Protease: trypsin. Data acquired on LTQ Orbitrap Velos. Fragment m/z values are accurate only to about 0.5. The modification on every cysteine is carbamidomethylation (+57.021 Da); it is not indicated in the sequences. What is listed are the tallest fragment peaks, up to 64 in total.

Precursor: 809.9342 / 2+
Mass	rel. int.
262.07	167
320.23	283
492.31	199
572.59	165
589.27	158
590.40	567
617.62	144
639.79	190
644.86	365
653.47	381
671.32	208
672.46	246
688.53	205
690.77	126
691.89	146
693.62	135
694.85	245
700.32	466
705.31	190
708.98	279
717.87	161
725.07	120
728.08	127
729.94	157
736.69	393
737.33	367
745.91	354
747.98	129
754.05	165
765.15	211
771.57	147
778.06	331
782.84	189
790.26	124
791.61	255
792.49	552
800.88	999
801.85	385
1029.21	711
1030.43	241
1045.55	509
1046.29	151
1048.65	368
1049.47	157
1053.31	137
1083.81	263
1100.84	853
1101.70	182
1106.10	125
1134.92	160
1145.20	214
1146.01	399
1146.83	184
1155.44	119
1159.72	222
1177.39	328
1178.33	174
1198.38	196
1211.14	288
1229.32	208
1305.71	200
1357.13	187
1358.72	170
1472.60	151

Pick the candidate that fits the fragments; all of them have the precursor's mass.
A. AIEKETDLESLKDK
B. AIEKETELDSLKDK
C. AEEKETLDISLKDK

The answer is B, AIEKETELDSLKDK. How many b and y ions match? 13 for A, 15 for B and 8 for C.

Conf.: 99%
Ion assignments:
- p-H2O++, 800.88
- y5, 590.40
- y11++, 653.47
- y9, 1048.65
- y10, 1177.39
- b6, 672.46
- y10-H2O, 1159.72
- y11, 1305.71
- y6, 705.31
- y10 13C, 1178.33
- y2, 262.07
- y12++, 717.87
- y10++, 589.27
- y9 13C, 1049.47